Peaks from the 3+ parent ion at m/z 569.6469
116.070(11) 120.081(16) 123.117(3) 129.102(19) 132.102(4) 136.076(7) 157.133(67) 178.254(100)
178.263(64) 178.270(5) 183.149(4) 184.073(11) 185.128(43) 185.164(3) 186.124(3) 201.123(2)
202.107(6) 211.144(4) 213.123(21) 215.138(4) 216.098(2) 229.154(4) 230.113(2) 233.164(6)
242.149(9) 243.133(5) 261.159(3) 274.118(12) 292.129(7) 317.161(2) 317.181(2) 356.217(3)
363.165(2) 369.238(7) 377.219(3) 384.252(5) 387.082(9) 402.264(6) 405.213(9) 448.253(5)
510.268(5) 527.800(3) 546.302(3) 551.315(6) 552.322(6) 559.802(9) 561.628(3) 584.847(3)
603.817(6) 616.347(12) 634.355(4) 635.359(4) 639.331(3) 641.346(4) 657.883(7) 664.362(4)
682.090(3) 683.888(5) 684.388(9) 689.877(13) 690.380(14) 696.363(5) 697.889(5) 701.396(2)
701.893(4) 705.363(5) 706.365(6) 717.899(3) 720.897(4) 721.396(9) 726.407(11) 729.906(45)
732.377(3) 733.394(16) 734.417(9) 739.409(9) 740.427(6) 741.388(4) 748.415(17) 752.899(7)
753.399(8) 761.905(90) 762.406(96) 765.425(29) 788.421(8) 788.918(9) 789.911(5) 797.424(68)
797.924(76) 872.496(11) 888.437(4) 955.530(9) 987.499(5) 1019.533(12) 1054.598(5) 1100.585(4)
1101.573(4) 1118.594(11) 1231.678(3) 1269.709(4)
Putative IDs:
- LAGSFLVM[+15.9949]GRKVDGQL (near certain)
PTMs: oxidation on M8
Formula: C75H127N21O22S
Theoretical neutral mass: 1705.9185 Da
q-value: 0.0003
Taxon: Homo sapiens
Observed mass: 1705.919 Da
Assigned peaks: 120.081 = imm. F; 132.102 = y1; 157.133 = a2; 185.128 = b2; 216.098 = internal AGS; 242.149 = b3; 243.133 = y2-NH3; 274.118 = internal GSF-H2O; 292.129 = internal GSF; 317.181 = y3; 363.165 = internal AGSF; 405.213 = internal GSFL; 510.268 = y9++; 527.800 = y10-CH4SO++; 559.802 = y10++; 616.347 = y11++; 657.883 = y12-CH4SO++; 689.877 = y12++; 690.380 = y12++ 13C; 701.396 = y13-CH4SO++; 729.906 = y14-CH4SO++; 733.394 = y13++; 752.899 = y14-H2O++; 753.399 = y14-NH3++; 761.905 = y14++; 762.406 = y14++ 13C; 765.425 = y15-CH4SO++; 788.421 = b15++; 788.918 = y15-NH3++; 797.424 = y15++; 797.924 = y15++ 13C; 872.496 = y8; 955.530 = y9-CH4SO; 1019.533 = y9; 1054.598 = y10-CH4SO; 1100.585 = y10-H2O; 1101.573 = y10-NH3; 1118.594 = y10; 1231.678 = y11

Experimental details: The biological material was derived from Homo sapiens. Sample conditions: material: brain tumor tissue; clinical group: medulloblastoma; extract: HLA class II immunoprecipitation (Tü39 and L243). The samples were not digested with a protease. Mass spectrometer Orbitrap Fusion Lumos, fragmentation HCD.